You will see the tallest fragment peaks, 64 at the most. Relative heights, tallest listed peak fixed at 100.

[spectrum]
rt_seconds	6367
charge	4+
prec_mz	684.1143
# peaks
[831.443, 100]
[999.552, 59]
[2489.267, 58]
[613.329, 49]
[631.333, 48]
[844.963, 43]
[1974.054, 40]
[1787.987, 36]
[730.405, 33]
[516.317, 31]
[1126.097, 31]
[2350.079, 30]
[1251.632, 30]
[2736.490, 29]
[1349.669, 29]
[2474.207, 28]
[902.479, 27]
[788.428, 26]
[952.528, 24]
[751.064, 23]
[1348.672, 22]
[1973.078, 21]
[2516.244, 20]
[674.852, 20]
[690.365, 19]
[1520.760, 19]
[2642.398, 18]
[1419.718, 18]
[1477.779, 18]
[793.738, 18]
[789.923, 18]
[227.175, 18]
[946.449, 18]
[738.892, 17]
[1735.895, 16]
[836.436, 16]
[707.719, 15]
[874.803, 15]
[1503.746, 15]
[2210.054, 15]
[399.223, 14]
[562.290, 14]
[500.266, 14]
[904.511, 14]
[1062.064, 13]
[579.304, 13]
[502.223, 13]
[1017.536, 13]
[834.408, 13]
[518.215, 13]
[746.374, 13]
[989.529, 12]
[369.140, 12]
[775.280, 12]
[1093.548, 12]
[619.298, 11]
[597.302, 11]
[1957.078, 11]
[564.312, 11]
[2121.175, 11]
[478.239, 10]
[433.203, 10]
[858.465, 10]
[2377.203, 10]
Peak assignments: 516.317 = y4; 631.333 = y5; 730.405 = y6; 831.443 = y7; 902.479 = y8; 999.552 = y9; 1251.632 = y11; 1348.672 = y12; 674.852 = y12 2+; 738.892 = y13 2+; 788.428 = y14 2+; 844.963 = y15 2+; 1787.987 = y16; 1974.054 = y18; 2121.175 = y19; 707.719 = y19 3+; 836.436 = y22 3+; 227.175 = b2; 613.329 = b5; 946.449 = b8; 1957.078 = y18-NH3; 2489.267 = y22-H2O; 399.223 = internal ADVI; 478.239 = internal KPHD; 1349.669 = y12 M+1
Leading candidate: LLEQEFADVIVKPHDPATVDEVLR (prob. 0.99)
Calculated mass: 2732.4385 Da
Precursor mass error: -3.8 ppm
Intensity explained: 55%
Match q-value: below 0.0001
Protein's organism: Homo sapiens
Precursor neutral mass: 2732.428 Da

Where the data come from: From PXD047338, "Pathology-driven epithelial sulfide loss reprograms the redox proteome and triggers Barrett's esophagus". Derived from Homo sapiens. Conditions of this sample: material: esophageal biopsy. enzyme=trypsin. Which instrument? timsTOF Pro 2.